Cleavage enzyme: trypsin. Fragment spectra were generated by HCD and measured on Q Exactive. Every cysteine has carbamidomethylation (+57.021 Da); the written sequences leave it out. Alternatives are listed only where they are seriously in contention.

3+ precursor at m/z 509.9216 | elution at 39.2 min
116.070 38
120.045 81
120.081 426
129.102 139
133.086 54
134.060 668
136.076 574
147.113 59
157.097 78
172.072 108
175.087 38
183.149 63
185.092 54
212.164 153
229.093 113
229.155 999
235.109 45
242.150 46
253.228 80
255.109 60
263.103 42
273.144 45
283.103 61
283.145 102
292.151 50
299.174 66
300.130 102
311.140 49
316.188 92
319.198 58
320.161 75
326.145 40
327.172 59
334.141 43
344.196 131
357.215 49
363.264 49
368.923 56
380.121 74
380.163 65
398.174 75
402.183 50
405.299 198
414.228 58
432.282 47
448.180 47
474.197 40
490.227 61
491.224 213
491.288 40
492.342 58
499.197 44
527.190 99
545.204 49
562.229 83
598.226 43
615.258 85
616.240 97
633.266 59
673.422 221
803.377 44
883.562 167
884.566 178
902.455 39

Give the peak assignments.
229.155,y2
316.188,y3
172.072,b2
229.093,b3
300.130,b4
562.229,b6
633.266,b7
803.377,b9
283.103,b4-NH3
545.204,b6-NH3
615.258,b7-H2O
616.240,b7-NH3
242.150,internal AIG
320.161,internal GVY
334.141,internal AFD
380.163,internal YFS-H2O
398.174,internal YFS
120.081,immonium F
136.076,immonium Y

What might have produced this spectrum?
1) NGGAFDAIGVYFSPI [0.99]

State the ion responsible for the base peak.
Identity of m/z 229.155: y2 - the last 2 residues (PI), charge 1+.

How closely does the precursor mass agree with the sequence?
Theoretical m/z 509.9208; mass error +1.6 ppm.